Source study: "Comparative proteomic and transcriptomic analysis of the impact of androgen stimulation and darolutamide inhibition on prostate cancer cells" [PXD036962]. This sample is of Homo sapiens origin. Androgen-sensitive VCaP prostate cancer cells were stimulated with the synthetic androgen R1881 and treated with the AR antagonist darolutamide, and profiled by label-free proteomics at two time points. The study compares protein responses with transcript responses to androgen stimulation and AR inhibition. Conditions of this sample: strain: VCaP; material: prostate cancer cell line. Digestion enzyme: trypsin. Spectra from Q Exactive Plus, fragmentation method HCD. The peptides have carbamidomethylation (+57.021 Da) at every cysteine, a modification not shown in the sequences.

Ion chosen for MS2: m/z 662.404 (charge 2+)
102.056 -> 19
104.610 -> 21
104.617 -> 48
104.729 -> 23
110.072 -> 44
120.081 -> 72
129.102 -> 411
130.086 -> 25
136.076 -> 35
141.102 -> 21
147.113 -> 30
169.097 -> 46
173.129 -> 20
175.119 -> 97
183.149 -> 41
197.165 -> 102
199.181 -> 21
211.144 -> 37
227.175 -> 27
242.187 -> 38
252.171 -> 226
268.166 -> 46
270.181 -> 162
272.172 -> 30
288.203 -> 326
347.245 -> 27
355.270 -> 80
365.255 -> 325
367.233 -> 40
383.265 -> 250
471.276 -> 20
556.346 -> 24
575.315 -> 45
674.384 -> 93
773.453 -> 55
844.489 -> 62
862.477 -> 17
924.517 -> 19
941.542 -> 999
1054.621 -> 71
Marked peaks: 175.119 y1; 288.203 y2; 575.315 y5; 674.384 y6; 773.453 y7; 844.489 y8; 941.542 y9; 471.276 y9 2+; 1054.621 y10; 270.181 b2; 383.265 b3; 924.517 y9-NH3; 252.171 b2-H2O; 365.255 b3-H2O; 242.187 a2; 355.270 a3; 141.102 PA-CO internal; 169.097 PA internal; 183.149 LP-CO internal; 211.144 LP internal; 268.166 PAV internal; 367.233 PAVV internal
Ranking:
- (+27.99)-LKLPAVVTADLR [probable, 85%]
- none of these [outside chance, 15%]
Molecular formula: C60H106N16O17
Monoisotopic mass: 1322.7922 Da
Bonds covered: 8 of 11
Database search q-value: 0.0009
From protein: Electron transfer flavoprotein subunit beta (ETFB, P38117)
Protein positions: 175-186
Protein's organism: Homo sapiens
Precursor neutral mass: 1322.793 Da
Order not fixed by the main ion series: L1-K2, T8-D10